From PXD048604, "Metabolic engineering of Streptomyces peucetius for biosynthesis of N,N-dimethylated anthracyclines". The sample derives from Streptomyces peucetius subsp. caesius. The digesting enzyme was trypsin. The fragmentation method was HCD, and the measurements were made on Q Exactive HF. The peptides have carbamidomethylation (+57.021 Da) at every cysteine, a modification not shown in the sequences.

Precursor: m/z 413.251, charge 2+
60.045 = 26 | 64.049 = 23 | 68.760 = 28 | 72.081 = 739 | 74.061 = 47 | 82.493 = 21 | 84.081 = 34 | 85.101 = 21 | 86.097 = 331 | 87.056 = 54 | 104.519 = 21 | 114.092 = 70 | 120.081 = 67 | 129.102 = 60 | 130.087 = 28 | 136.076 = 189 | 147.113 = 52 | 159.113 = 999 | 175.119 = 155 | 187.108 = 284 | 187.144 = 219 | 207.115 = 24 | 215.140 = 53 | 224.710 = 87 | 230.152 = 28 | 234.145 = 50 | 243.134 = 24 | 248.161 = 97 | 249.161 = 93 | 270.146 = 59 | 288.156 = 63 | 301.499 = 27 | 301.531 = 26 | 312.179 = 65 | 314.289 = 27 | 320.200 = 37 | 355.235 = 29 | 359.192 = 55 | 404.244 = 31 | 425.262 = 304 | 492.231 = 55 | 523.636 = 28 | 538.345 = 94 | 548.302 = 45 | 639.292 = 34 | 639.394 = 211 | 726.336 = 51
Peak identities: 159.113 a2 | 72.081 imm V | 86.097 imm L/I | 425.262 y3 | 187.108 b2 | 187.144 internal-TI-CO | 639.394 y5 | 175.119 y1 | 538.345 y4 | 312.179 y2 | 288.156 b3 | 270.146 b3-H2O | 215.140 internal-TI | 74.061 imm T | 320.200 y5++ | 404.244 precursor-H2O++ | 60.045 a1
Peptide call: SVTIIHR (confident)
Molecular formula: C36H64N12O10 | Matched intensity: 72% | Bond coverage: 5 of 6 | Residues the ladder does not order: S1-V2